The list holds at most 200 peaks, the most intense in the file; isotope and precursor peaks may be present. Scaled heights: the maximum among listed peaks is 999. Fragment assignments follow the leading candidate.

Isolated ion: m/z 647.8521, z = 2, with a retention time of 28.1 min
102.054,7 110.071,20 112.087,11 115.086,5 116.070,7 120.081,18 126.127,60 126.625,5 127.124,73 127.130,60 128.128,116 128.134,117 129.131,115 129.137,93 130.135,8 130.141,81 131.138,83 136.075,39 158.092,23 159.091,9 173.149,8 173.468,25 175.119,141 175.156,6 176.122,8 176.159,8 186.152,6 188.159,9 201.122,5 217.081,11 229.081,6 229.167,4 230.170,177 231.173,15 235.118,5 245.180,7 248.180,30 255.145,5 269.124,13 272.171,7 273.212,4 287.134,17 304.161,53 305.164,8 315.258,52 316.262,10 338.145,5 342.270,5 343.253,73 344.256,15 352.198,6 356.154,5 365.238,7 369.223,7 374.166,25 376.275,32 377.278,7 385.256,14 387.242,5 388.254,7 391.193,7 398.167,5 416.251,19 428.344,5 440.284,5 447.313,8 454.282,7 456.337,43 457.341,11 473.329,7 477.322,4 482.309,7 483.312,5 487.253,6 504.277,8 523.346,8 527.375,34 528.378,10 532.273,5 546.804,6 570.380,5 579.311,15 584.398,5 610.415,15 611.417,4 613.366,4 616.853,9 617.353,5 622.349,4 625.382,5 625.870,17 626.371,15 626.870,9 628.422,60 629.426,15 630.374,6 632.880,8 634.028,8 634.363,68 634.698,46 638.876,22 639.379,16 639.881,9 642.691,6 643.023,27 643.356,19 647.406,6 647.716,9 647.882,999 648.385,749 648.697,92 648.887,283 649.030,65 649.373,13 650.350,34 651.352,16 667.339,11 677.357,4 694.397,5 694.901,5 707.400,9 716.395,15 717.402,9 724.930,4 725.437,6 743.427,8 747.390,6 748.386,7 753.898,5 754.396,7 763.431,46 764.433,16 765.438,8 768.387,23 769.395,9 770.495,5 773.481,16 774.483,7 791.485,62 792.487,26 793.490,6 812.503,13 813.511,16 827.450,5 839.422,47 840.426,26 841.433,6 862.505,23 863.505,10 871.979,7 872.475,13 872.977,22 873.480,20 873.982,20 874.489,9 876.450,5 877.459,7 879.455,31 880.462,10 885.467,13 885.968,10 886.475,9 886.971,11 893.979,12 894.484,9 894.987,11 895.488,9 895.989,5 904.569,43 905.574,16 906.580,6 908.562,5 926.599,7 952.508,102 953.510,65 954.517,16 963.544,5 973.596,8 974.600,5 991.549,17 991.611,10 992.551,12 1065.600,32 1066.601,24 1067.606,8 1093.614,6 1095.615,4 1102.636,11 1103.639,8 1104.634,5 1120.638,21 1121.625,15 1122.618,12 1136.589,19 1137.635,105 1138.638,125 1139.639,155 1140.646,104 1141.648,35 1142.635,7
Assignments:
E immonium: 102.054
R-NH3 immonium: 112.087
tag reporter: 126.127
tag reporter: 127.124
tag reporter: 127.130
tag reporter: 128.128
tag reporter: 128.134
tag reporter: 129.131
tag reporter: 129.137
tag reporter: 130.135
tag reporter: 130.141
tag reporter: 131.138
Y immonium: 136.075
y1-NH3: 158.092
W immonium: 159.091
y1: 175.119
y1 M+1: 176.122
intact tag: 230.170
intact tag M+1: 231.173
y2-NH3: 287.134
y2: 304.161
y2 M+1: 305.164
a1: 388.254
b1: 416.251
y4: 532.273
b2: 579.311
a3: 622.349
b3: 650.350
b3 M+1: 651.352
y6: 716.395
y6 M+1: 717.402
b4: 763.431
b4 M+1: 764.433
b4 M+2: 765.438
b5: 862.505
b5 M+1: 863.505
y7: 879.455
y7 M+1: 880.462
a6: 963.544
b6: 991.549
b6 M+1: 992.551
Candidates:
  (tmt)-WYALVEER | 0.99
Modified residues: a TMT 6/10/11-plex tag on the N-terminus
Chemical formula: C58[13C]4H92N13[15N]O16
Calculated monoisotopic mass: 1293.6920 Da
Backbone bonds with an ion: 7 of 7
Protein's organism: Chaetomium thermophilum
Measured neutral mass: 1293.690 Da

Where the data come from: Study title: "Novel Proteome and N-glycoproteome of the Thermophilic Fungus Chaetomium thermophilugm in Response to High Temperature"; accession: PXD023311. Organism(s): Thermochaetoides thermophila. Mycelium ground in liquid nitrogen, phenol extraction, trypsin digestion, TMT-10plex labelling, high-pH reversed-phase fractionation; HILIC glycopeptide enrichment with PNGase F deglycosylation; nanoLC-MS/MS data-dependent acquisition on Orbitrap. Sample details: strain: CGMCC 3.17990; material: mycelium; medium: CCM medium; time: 3 days growth; temperature: 30, 50 and 55 °C mixed in one TMT set; fraction: 3. Protein digestion was performed with trypsin. Recorded with HCD fragmentation (instrument: Q Exactive Plus).